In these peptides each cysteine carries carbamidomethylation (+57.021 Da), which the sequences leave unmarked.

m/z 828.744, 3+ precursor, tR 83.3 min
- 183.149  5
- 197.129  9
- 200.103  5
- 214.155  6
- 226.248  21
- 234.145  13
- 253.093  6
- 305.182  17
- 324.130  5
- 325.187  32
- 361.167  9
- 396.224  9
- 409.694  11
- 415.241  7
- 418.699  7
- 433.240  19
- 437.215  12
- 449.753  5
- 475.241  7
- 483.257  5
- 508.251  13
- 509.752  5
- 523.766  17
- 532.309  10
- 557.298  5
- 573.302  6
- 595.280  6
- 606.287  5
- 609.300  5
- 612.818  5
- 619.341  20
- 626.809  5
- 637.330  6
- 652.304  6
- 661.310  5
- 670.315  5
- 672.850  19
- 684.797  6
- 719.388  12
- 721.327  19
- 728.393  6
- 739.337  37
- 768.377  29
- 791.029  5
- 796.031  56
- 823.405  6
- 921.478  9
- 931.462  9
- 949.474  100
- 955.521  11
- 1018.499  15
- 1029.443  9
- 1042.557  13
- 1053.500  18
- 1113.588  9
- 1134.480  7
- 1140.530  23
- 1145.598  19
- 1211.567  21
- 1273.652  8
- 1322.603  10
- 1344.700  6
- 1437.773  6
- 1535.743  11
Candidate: HDAIASGSPLPVQASGS(ph)PLSVQASK (very strong, 99%)
Theoretical neutral mass: 2483.2057 Da
Share of listed intensity explained: 81%
Cleavages seen: 20 of 24
Neutral mass: 2483.210 Da
Residues the ladder does not order: H1-D2, G16-S17, P18-L19, S24-K25
Explained peaks:
- 183.149  5 unknown
- 197.129  9 internal PV
- 200.103  5 internal QA
- 214.155  6 unknown
- 226.248  21 unknown
- 234.145  13 y2
- 253.093  6 b2
- 305.182  17 y3
- 324.130  5 b3
- 325.187  32 internal PVQ
- 361.167  9 b8-H2O²⁺
- 396.224  9 internal PVQA
- 409.694  11 b9-H2O²⁺
- 415.241  7 y8²⁺
- 418.699  7 b9²⁺
- 433.240  19 y4
- 437.215  12 b4
- 449.753  5 y9-H3PO4²⁺
- 475.241  7 b10²⁺
- 483.257  5 internal PVQAS
- 508.251  13 b5
- 509.752  5 unknown
- 523.766  17 b11²⁺
- 532.309  10 y5
- 557.298  5 y12-H3PO4²⁺
- 573.302  6 b12²⁺
- 595.280  6 b6
- 606.287  5 y12²⁺
- 609.300  5 unknown
- 612.818  5 unknown
- 619.341  20 y6
- 626.809  5 unknown
- 637.330  6 b13²⁺
- 652.304  6 b7
- 661.310  5 y13-H2O²⁺
- 670.315  5 y13²⁺
- 672.850  19 b14²⁺
- 684.797  6 unknown
- 719.388  12 y15-H3PO4²⁺
- 721.327  19 b8-H2O
- 728.393  6 unknown
- 739.337  37 b8
- 768.377  29 y15²⁺
- 791.029  5 unknown
- 796.031  56 unknown
- 823.405  6 unknown
- 921.478  9 a10
- 931.462  9 b10-H2O
- 949.474  100 b10
- 955.521  11 y10-H3PO4
- 1018.499  15 unknown
- 1029.443  9 unknown
- 1042.557  13 y11-H3PO4
- 1053.500  18 y10
- 1113.588  9 y12-H3PO4
- 1134.480  7 unknown
- 1140.530  23 y11
- 1145.598  19 b12
- 1211.567  21 y12
- 1273.652  8 b13
- 1322.603  10 y13-NH3
- 1344.700  6 b14
- 1437.773  6 y15-H3PO4
- 1535.743  11 y15

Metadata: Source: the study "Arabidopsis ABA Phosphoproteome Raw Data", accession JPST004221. Sample: Arabidopsis thaliana. Sample details: strain: Col-0; genotype: wild type; material: root; treatment: abscisic acid (ABA); dose: 50 µM; time: 0 min; extract: phosphopeptide enrichment (HAMMOC). The protease here was trypsin. Instrument: Q Exactive; fragmentation: HCD.